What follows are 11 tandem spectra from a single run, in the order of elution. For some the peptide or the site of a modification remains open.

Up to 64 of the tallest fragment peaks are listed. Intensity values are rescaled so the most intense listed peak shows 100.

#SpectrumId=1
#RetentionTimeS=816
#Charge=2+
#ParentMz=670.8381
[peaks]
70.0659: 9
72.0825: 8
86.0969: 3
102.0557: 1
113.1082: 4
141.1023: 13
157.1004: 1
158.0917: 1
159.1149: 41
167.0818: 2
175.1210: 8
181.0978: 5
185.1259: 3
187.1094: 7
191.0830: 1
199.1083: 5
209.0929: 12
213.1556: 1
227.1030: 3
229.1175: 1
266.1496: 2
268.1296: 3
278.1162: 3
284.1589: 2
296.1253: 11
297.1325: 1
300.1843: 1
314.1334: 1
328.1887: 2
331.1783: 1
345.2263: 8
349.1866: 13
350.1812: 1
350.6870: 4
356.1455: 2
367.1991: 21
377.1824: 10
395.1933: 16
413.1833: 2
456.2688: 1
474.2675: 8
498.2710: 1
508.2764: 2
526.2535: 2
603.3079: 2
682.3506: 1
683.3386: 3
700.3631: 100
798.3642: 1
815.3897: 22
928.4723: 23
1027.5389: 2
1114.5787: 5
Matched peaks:
* 175.1210 = y(1) +R
* 345.2263 = y(3) +GI
* 474.2675 = y(4) +E
* 603.3079 = y(5) +E
* 700.3631 = y(6) +P
* 350.6870 = y(6)^2
* 815.3897 = y(7) +D
* 928.4723 = y(8) +L
* 1027.5389 = y(9) +V
* 1114.5787 = y(10) +S
* 227.1030 = b(2) +EP
* 314.1334 = b(3) +S
* 158.0917 = y(1)-NH3
* 682.3506 = y(6)-H2O
* 683.3386 = y(6)-NH3
* 798.3642 = y(7)-NH3
* 209.0929 = b(2)-H2O
* 296.1253 = b(3)-H2O
* 395.1933 = b(4)-H2O
* 508.2764 = b(5)-H2O
* 102.0557 = a(1)
* 199.1083 = a(2)
* 159.1149 = int. SV-CO
* 187.1094 = int. SV
* 213.1556 = int. VL
* 229.1175 = int. LD
* 266.1496 = int. PSV-H2O
* 284.1589 = int. PSV
* 328.1887 = int. VLD
* 356.1455 = int. PEE
* 526.2535 = int. PEEGI
* 70.0659 = imm(P)
* 72.0825 = imm(V)
* 86.0969 = imm(L/I)
* 297.1325 = b(3)-H2O isotope
Leading candidate: EPSVLDPEEGIR
Confidence: very strong
Other contenders: none in contention
Calculated mass: 1339.6620 Da
Precursor error: -0.2 ppm
Backbone bonds with an ion: 9 of 11
Neutral mass: 1339.662 Da

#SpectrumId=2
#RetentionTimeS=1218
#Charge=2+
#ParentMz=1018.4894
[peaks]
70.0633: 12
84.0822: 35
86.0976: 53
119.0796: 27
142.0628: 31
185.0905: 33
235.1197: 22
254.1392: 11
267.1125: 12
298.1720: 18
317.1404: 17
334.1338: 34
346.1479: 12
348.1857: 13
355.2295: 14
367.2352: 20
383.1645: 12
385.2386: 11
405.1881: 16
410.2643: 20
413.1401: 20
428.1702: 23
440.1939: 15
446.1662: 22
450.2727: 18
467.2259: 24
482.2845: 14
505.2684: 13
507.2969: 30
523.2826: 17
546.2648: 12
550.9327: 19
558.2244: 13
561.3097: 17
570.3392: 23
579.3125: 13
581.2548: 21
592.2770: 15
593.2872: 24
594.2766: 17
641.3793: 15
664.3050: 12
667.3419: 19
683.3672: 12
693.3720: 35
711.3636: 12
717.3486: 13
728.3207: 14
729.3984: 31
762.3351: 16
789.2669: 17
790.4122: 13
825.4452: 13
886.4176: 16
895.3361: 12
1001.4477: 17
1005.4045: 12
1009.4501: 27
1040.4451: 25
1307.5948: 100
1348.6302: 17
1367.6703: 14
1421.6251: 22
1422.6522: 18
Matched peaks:
* 348.1857 = y(4)
* 762.3351 = y(8)
* 1040.4451 = y(10) +YD
* 1307.5948 = y(13) +PGL
* 1421.6251 = y(14) +N
* 385.2386 = b(4)
* 729.3984 = b(7) +TEN
* 367.2352 = b(4)-H2O
* 711.3636 = b(7)-H2O
* 1009.4501 = precursor-H2O^2
* 70.0633 = imm(P)
* 84.0822 = imm(K-NH3)
* 86.0976 = imm(L/I)
* 1422.6522 = y(14) isotope
Leading candidate: LGLTTENPGLYDGNWGGSGK
Confidence: strong
Other contenders: none in contention
Calculated mass: 2034.9647 Da
Precursor error: -0.2 ppm
Backbone bonds with an ion: 6 of 19
Neutral mass: 2034.964 Da

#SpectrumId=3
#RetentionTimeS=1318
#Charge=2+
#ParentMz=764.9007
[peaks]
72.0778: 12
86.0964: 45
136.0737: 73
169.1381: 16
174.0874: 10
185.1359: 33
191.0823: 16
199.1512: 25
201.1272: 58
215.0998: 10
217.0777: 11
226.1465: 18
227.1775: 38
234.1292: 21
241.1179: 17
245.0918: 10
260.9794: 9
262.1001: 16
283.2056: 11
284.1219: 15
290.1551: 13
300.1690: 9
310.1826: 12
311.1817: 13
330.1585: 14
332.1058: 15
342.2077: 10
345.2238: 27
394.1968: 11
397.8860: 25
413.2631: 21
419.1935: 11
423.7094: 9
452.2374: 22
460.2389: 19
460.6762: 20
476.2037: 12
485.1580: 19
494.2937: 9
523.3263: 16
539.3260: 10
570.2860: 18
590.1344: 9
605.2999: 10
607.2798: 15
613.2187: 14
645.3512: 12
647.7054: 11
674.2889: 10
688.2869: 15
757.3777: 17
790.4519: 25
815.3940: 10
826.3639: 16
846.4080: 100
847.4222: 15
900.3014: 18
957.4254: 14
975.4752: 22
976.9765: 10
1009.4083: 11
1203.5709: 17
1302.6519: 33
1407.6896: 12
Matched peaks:
* 345.2238 = y(3) +AVR
* 460.2389 = y(4) +D
* 846.4080 = y(8)
* 423.7094 = y(8)^2
* 975.4752 = y(9) +E
* 1203.5709 = y(11) +DL
* 1302.6519 = y(12) +V
* 227.1775 = b(2) +IL
* 957.4254 = y(9)-H2O
* 284.1219 = int. EPG
* 86.0964 = imm(L/I)
* 847.4222 = y(8) isotope
Leading candidate: ILVDLEPGTMDAVR
Confidence: strong
Other contenders: none in contention
Calculated mass: 1527.7967 Da
Precursor error: -6.4 ppm
Backbone bonds with an ion: 6 of 13
Neutral mass: 1527.787 Da

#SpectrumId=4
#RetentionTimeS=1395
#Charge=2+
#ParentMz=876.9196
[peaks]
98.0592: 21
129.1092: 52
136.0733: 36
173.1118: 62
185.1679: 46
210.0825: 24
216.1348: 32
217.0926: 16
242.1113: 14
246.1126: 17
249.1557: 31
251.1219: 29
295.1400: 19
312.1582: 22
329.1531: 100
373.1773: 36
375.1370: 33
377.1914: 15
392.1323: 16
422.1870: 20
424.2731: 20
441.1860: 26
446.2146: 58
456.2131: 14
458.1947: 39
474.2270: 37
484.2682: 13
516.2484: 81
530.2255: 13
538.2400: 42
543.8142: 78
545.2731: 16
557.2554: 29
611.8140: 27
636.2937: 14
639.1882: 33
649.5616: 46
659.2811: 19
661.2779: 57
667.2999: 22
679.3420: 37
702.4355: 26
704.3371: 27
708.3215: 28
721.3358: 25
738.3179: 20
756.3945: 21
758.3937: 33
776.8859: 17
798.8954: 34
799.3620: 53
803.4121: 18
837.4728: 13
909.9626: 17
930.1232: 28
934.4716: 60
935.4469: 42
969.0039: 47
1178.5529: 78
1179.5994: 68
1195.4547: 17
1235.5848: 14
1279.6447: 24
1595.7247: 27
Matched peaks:
* 538.2400 = y(4)
* 667.2999 = y(5) +E
* 934.4716 = y(8) +PGI
* 1178.5529 = y(10) +PF
* 1279.6447 = y(11) +T
* 246.1126 = b(3) +TGS
* 474.2270 = b(5) +EV
* 373.1773 = y(3)-H2O
* 456.2131 = b(5)-H2O
* 557.2554 = b(6)-H2O
Leading candidate: TGSEVTPFPGIEFDEK
Confidence: strong
Other contenders: none in contention
Calculated mass: 1751.8254 Da
Precursor error: -0.4 ppm
Backbone bonds with an ion: 6 of 15
Neutral mass: 1751.825 Da

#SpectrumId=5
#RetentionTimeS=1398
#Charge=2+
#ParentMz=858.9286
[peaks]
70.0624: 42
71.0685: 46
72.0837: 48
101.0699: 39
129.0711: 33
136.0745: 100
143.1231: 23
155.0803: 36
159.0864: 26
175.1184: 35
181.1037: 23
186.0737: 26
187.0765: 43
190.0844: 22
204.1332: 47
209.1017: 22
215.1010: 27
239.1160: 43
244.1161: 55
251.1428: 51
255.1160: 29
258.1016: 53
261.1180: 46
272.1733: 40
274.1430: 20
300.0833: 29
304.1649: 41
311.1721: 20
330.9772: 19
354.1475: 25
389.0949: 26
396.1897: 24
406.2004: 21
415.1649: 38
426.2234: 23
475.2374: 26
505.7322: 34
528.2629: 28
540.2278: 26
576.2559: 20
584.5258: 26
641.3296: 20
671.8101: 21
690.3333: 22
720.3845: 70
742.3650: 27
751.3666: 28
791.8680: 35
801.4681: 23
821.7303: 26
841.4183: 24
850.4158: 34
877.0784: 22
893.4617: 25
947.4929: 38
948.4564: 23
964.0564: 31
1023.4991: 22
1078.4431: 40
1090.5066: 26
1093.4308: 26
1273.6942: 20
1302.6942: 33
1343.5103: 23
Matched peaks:
* 175.1184 = y(1) +R
* 304.1649 = y(2) +E
* 947.4929 = y(8)
* 1302.6942 = y(11) +LLE
* 720.3845 = y(12)^2 +H
* 415.1649 = b(3) +NYH
* 528.2629 = b(4) +L
* 641.3296 = b(5) +L
* 850.4158 = precursor-NH3^2
* 72.0837 = imm(V)
* 101.0699 = imm(Q)
* 136.0745 = imm(Y)
Leading candidate: NYHLLESVQESLER
Confidence: very strong
Other contenders: none in contention
Calculated mass: 1715.8479 Da
Precursor error: -3.0 ppm
Backbone bonds with an ion: 7 of 13
Neutral mass: 1715.843 Da

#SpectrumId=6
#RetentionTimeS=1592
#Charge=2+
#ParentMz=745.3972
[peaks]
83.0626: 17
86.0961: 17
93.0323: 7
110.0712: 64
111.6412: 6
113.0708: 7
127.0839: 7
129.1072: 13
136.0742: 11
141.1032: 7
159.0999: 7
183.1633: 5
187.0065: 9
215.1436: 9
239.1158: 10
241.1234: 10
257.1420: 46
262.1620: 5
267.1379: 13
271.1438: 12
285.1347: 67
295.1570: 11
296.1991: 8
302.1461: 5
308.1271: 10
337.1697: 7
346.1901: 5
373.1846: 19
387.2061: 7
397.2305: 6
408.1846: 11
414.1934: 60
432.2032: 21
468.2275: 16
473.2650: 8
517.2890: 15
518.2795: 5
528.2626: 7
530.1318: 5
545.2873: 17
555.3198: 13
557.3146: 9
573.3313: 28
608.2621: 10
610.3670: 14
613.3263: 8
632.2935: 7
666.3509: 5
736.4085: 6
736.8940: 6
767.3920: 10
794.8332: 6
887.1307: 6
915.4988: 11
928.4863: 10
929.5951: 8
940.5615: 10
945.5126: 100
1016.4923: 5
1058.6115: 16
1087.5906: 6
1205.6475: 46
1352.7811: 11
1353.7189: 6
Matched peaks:
* 573.3313 = y(5)
* 945.5126 = y(9)
* 473.2650 = y(9)^2
* 1058.6115 = y(10) +I
* 1205.6475 = y(11) +F
* 1352.7811 = y(12) +F
* 285.1347 = b(2) +HF
* 432.2032 = b(3) +F
* 545.2873 = b(4) +I
* 555.3198 = y(5)-H2O
* 387.2061 = y(7)-H2O^2
* 928.4863 = y(9)-NH3
* 414.1934 = b(3)-H2O
* 257.1420 = a(2)
* 517.2890 = a(4)
* 736.4085 = precursor-H2O^2
* 736.8940 = precursor-NH3^2
* 215.1436 = int. LT
* 302.1461 = int. PGF
* 373.1846 = int. PGFA
* 86.0961 = imm(L/I)
* 110.0712 = imm(H)
Leading candidate: HFFIPGFAPLTSR
Confidence: moderate
Other contenders: none in contention
Neutral mass: 1488.780 Da

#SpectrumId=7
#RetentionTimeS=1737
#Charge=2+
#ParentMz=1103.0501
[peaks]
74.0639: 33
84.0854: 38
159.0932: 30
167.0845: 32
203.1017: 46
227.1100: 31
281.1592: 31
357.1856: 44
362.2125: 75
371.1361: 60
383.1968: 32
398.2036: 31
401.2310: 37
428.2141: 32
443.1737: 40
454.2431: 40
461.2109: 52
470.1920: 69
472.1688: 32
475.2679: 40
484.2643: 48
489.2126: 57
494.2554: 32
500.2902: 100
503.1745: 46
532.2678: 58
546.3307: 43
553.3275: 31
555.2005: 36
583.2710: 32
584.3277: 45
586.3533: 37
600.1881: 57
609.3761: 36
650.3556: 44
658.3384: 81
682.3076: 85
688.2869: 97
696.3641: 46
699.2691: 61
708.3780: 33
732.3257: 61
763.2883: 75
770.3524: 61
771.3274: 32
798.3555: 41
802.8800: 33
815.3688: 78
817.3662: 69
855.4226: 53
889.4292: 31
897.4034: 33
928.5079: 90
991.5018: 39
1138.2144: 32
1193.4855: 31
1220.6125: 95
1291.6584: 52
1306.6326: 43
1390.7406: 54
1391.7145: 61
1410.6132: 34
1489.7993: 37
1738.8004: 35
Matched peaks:
* 362.2125 = y(4)
* 546.3307 = y(6) +AI
* 928.5079 = y(9) +PVW
* 1220.6125 = y(11) +YE
* 1291.6584 = y(12) +A
* 1390.7406 = y(13) +V
* 1489.7993 = y(14) +V
* 503.1745 = b(4)
* 815.3688 = b(7) +NVV
* 371.1361 = b(3)-NH3
* 600.1881 = b(5)-NH3
* 699.2691 = b(6)-NH3
* 798.3555 = b(7)-NH3
* 897.4034 = b(8)-NH3
* 357.1856 = int. VWA
* 428.2141 = int. DNVV
* 454.2431 = int. PVWA
* 159.0932 = imm(W)
Leading candidate: NSWDNVVVAYEPVWAIGTGK
Confidence: strong
Other contenders: none in contention
Calculated mass: 2204.0902 Da
Precursor error: -2.1 ppm
Backbone bonds with an ion: 8 of 19
Neutral mass: 2204.086 Da

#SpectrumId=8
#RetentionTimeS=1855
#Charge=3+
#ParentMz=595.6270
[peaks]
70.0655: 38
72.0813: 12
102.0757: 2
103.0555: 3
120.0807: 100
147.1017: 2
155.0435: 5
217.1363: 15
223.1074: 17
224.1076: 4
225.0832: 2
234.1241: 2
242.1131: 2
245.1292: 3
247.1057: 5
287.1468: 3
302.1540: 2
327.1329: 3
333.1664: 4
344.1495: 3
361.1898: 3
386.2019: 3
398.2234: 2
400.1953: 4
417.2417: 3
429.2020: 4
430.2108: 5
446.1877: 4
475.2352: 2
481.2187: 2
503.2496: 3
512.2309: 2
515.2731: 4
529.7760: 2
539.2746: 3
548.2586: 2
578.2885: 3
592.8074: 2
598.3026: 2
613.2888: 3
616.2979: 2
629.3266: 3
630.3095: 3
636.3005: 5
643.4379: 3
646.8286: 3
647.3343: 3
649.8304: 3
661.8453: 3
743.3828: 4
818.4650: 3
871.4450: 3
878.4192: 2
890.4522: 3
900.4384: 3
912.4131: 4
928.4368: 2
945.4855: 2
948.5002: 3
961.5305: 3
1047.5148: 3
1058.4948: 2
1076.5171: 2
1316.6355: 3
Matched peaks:
* 223.1074 = y(2) +FG
* 242.1131 = b(3) +SGP
* 446.1877 = b(5) +FG
* 1316.6355 = b(12)
* 661.8453 = y(11)-NH3^2
* 224.1076 = b(3)-H2O
* 592.8074 = b(11)-H2O^2
* 649.8304 = b(12)-H2O^2
* 217.1363 = int. PF-CO
* 245.1292 = int. PF
* 302.1540 = int. GPF
* 327.1329 = int. PDN
* 361.1898 = int. NFV
* 430.2108 = int. PFGQ
* 70.0655 = imm(P)
* 72.0813 = imm(V)
* 120.0807 = imm(F)
Leading candidate: SGPFGQIFRPDNFVFG
Confidence: moderate
Other contenders: none in contention
Neutral mass: 1783.859 Da

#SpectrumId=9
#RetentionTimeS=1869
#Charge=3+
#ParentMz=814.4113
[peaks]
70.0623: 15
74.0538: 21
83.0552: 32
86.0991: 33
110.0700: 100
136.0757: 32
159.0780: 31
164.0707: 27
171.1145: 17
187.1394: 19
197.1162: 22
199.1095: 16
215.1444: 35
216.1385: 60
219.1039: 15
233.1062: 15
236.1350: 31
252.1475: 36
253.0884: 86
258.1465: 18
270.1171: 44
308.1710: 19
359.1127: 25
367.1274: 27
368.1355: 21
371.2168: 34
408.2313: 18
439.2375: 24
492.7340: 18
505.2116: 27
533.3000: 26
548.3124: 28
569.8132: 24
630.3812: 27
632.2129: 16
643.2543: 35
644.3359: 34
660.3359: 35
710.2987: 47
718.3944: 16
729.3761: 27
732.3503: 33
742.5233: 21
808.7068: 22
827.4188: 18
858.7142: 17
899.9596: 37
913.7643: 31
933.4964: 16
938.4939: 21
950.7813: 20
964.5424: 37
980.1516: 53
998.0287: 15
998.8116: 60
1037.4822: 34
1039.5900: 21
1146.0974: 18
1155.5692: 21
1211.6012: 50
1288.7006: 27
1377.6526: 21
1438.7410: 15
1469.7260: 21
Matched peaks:
* 548.3124 = y(5)
* 718.3944 = y(7) +AV
* 644.3359 = y(12)^2
* 729.3761 = y(14)^2 +GL
* 899.9596 = y(17)^2 +IVE
* 964.5424 = y(18)^2 +E
* 253.0884 = b(2) +HD
* 367.1274 = b(3) +N
* 643.2543 = b(5) +FE
* 492.7340 = b(8)^2 +IVE
* 258.1465 = y(2)-NH3
* 569.8132 = y(11)-H2O^2
* 1469.7260 = b(13)-H2O
* 938.4939 = b(17)-H2O^2
* 808.7068 = precursor-NH3^3
* 308.1710 = int. VHA
* 86.0991 = imm(L/I)
* 110.0700 = imm(H)
Leading candidate: HDNFEIVEGLMTTVHAVTATQK
Confidence: weak
Other contenders: none in contention
Neutral mass: 2440.212 Da

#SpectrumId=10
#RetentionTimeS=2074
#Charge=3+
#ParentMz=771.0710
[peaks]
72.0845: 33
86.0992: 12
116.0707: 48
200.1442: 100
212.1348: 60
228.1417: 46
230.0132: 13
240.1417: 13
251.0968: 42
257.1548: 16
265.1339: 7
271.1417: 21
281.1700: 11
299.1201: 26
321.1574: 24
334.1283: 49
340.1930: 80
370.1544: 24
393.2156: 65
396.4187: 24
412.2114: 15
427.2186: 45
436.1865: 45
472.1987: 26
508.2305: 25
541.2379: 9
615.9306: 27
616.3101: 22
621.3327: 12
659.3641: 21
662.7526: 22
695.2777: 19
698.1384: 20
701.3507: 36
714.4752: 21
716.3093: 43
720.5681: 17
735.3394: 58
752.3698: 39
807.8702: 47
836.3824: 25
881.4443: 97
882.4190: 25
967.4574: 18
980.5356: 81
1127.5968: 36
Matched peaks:
* 393.2156 = y(3) +FAR
* 621.3327 = y(5) +LD
* 881.4443 = y(7) +YP
* 980.5356 = y(8) +V
* 1127.5968 = y(9) +F
* 228.1417 = b(2) +NL
* 701.3507 = y(6)-NH3
* 281.1700 = b(3)-H2O
* 752.3698 = b(10)-H2O
* 200.1442 = a(2)
* 271.1417 = int. AAGA
* 86.0992 = imm(L/I)
Leading candidate: NLASGGAAGATSLLFVYPLDFAR
Confidence: strong
Other contenders: none in contention
Calculated mass: 2310.2008 Da
Precursor error: -4.2 ppm
Backbone bonds with an ion: 6 of 22
Neutral mass: 2310.191 Da

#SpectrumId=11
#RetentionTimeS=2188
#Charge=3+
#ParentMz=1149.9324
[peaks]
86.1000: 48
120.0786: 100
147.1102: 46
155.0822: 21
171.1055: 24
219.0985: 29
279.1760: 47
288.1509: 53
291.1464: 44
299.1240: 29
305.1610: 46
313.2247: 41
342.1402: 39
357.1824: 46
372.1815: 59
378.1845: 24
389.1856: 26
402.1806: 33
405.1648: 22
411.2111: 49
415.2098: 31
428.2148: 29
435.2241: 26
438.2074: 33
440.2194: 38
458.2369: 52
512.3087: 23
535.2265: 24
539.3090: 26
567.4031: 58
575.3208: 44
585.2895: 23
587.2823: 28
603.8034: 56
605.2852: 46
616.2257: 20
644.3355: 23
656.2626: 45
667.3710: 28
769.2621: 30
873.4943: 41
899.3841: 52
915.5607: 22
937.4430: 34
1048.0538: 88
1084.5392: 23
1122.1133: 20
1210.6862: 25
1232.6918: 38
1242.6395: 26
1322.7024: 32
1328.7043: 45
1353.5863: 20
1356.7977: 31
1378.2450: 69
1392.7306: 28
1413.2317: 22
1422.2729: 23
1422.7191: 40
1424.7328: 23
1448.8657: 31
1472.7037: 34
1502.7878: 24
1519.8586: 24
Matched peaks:
* 147.1102 = y(1) +K
* 575.3208 = y(5)
* 915.5607 = y(8) +NLI
* 1356.7977 = y(12)
* 1242.6395 = y(23)^2
* 1328.7043 = y(25)^2 +GD
* 1378.2450 = y(26)^2 +V
* 605.2852 = b(6)
* 1353.5863 = b(14)
* 279.1760 = y(5)-H2O^2
* 1210.6862 = y(11)-H2O
* 1413.2317 = y(27)-NH3^2
* 415.2098 = b(4)-H2O
* 587.2823 = b(6)-H2O
* 288.1509 = int. TSV
* 372.1815 = int. NKE
* 428.2148 = int. EALN
* 120.0786 = imm(F)
Leading candidate: FGLDATSVGDEGGFAPNILDNKEALNLIIDSIK as its M+1 isotope
Confidence: moderate
Other contenders: none in contention
Neutral mass: 3446.775 Da (M+1 peak)

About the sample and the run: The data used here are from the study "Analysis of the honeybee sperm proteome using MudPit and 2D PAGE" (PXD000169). organism=Apis mellifera. Experimental condition: material: sperm; time: adult male, 2-3 weeks after emergence; method: MudPIT, strong cation exchange then C18, Agilent QTOF. Protease for the digest: trypsin.